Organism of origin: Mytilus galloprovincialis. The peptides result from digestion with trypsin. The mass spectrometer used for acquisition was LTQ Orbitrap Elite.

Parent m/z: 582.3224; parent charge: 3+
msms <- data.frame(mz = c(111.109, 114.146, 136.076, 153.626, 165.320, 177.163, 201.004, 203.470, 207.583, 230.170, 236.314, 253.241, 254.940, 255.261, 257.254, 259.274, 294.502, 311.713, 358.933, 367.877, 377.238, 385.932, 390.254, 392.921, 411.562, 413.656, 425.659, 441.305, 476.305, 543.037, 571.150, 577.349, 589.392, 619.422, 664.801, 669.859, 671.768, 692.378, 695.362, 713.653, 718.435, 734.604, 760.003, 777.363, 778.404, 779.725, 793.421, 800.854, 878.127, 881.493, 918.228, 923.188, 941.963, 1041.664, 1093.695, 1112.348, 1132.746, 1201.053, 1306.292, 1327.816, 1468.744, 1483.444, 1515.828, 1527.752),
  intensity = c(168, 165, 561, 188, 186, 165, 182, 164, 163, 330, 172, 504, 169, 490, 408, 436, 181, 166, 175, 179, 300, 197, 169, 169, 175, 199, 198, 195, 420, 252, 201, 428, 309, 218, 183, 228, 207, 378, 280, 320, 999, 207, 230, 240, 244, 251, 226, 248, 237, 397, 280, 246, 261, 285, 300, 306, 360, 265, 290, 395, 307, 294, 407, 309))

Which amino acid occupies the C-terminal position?
Residue: lysine (K).

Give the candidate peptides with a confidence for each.
(tmt)-FVIEYATDGSGK(tmt) 99%

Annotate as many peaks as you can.
577.349 y4; 692.378 y5; 793.421 y6; 377.238 b1; 476.305 b2; 589.392 b3; 718.435 b4; 881.493 b5; 136.076 imm Y; 230.170 whole tag

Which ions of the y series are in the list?
y4, y5 and y6.

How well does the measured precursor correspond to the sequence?
The computed m/z is 582.3222; the error is therefore +0.3 ppm.

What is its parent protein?
Fascin (MGAL_10B027908, A0A8B6FU64), residues 93 to 104; it is shared, with other genes numbering 1.